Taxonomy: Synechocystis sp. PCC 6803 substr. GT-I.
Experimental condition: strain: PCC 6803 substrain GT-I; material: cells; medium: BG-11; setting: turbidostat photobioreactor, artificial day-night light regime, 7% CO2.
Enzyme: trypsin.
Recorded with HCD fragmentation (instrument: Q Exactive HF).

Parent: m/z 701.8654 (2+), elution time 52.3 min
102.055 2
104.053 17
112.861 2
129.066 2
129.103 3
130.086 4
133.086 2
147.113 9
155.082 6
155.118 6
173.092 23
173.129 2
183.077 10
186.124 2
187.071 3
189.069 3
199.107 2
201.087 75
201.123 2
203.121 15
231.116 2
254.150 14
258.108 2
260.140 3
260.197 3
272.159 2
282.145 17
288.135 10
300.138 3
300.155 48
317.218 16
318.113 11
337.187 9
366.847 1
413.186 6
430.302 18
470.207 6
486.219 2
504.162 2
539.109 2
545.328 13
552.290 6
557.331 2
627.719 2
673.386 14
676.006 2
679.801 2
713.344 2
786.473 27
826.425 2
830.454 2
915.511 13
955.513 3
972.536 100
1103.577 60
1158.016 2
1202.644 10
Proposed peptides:
#1 EAVMGELQDLGLK | very high, 99%
Mods: none; Molecular formula: C60H103N15O21S; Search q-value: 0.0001; From protein: Biotin synthase (bioB, P73538); Species: Synechocystis sp.; Observed mass: 1401.716 Da
Fragment matches: 102.055 -> a1, 104.053 -> Imm-M, 129.103 -> y1-H2O, 130.086 -> y1-NH3, 147.113 -> y1, 173.092 -> a2, 183.077 -> b2-H2O, 187.071 -> internal GE, 189.069 -> internal MG, 201.087 -> b2, 203.121 -> internal VM-CO, 231.116 -> internal VM, 260.197 -> y2, 272.159 -> a3, 282.145 -> b3-H2O, 288.135 -> internal VMG, 300.155 -> b3, 317.218 -> y3, 318.113 -> internal MGE, 413.186 -> b4-H2O, 430.302 -> y4, 470.207 -> b5-H2O, 486.219 -> internal ELQD, 545.328 -> y5, 552.290 -> y10²⁺, 673.386 -> y6, 786.473 -> y7, 915.511 -> y8, 955.513 -> y9-NH3, 972.536 -> y9, 1103.577 -> y10, 1202.644 -> y11